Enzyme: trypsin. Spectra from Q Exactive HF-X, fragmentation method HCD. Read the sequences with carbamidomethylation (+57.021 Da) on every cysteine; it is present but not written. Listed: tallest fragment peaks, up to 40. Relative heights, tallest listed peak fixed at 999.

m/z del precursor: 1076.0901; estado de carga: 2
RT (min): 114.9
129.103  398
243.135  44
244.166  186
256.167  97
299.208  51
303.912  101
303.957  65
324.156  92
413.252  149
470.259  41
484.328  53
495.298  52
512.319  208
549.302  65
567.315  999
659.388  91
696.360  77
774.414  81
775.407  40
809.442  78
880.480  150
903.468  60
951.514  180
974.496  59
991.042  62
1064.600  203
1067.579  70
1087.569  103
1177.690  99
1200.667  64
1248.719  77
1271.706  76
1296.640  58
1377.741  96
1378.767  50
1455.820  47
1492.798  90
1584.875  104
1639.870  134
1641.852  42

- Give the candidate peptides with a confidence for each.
  GLKNVFDEAILAALEPPEPK
Certainty: very strong, 99%

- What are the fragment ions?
  244.166  y2
470.259  y4
567.315  y5
696.360  y6
809.442  y7
880.480  y8
951.514  y9
1064.600  y10
1177.690  y11
1248.719  y12
1492.798  y14
1639.870  y15
991.042  y18²⁺
299.208  b3
413.252  b4
512.319  b5
659.388  b6
774.414  b7
903.468  b8
974.496  b9
1087.569  b10
1200.667  b11
1271.706  b12
1455.820  b14
1584.875  b15
129.103  y1-H2O
549.302  y5-H2O
495.298  b5-NH3
484.328  a5
1067.579  parent-NH3²⁺
243.135  int. LE
256.167  int. LAA
324.156  int. EPP

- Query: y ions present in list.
  y2, y4, y5, y6, y7, y8, y9, y10, y11, y12, y14, y15 and y18.

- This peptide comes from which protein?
  Cell division control protein 42 homolog (Cdc42, P60766), residues 164 to 183.